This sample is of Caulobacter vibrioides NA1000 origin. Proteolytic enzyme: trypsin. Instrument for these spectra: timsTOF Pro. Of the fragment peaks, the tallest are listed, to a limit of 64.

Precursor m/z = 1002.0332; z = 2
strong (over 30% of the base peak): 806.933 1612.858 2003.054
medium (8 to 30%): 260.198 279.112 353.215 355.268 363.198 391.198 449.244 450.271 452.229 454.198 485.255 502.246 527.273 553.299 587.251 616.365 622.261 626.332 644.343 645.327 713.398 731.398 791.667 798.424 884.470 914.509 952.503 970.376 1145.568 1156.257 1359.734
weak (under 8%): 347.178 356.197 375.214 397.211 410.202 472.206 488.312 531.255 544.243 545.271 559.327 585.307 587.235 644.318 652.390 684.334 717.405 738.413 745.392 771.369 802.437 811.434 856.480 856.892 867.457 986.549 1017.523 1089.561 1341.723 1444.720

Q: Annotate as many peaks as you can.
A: y2 260.198, y4 488.312, y6 616.365, y7 731.398, y8 802.437, y10 1017.523, y12 1145.568, y14 1359.734, y17 1612.858, y17^2+ 806.933, b4 391.198, b6 545.271, b7 644.343, b8 745.392, b11 986.549, b16 1444.720, y14-18 1341.723, y17-17^2+ 798.424, b7-18 626.332, parent 2003.054

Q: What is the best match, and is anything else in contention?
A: GYGLPGVTIGASQAN[Deamidated]GALDLK 0.99